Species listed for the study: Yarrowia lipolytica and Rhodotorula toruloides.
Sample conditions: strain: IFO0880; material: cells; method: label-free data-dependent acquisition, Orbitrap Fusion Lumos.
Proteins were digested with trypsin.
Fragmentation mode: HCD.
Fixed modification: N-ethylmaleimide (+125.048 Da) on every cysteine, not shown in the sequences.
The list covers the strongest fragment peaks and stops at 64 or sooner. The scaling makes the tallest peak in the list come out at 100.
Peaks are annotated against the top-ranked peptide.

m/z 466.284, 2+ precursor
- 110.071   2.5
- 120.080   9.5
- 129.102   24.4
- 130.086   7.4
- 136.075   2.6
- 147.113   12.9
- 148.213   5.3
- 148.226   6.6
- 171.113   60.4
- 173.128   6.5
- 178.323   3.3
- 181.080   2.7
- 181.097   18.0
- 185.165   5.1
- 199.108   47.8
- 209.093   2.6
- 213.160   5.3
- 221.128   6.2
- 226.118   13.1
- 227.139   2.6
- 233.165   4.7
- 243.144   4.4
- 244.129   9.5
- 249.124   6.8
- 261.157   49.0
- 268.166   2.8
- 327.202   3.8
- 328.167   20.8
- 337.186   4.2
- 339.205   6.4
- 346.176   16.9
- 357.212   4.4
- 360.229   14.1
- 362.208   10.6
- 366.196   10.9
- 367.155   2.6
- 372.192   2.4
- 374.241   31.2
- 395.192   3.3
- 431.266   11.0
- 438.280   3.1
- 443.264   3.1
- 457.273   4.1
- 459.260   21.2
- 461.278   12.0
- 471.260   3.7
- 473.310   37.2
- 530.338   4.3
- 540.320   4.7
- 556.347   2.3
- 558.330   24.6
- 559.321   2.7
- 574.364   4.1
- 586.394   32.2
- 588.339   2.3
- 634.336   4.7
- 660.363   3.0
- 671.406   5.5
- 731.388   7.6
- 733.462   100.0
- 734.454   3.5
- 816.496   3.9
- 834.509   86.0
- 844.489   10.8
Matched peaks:
y6: 733.462
y7: 834.509
a2: 171.113
y2: 261.157
b2: 199.108
y4: 473.310
y5: 586.394
y3: 374.241
b5: 558.330
y1-18: 129.102
b4: 459.260
b3-18: 328.167
b2-18: 181.097
b3: 346.176
internal FIV: 360.229
y1: 147.113
internal TFIV: 461.278
a4: 431.266
internal TFI: 362.208
imm F: 120.080
y2-17: 244.129
y1-17: 130.086
internal TF: 249.124
internal TF-28: 221.128
internal IV: 213.160
internal IV-28: 185.165
b5-18: 540.320
y3-17: 357.212
y2-18: 243.144
a5: 530.338
y7-18: 816.496
internal VIN: 327.202
Sequences that fit:
1. PTFIVINK (0.99)
PTMs: none; Elemental formula: C45H74N10O11; Matched intensity: 83%; Measured neutral mass: 930.553 Da; Stretches of unproven order: none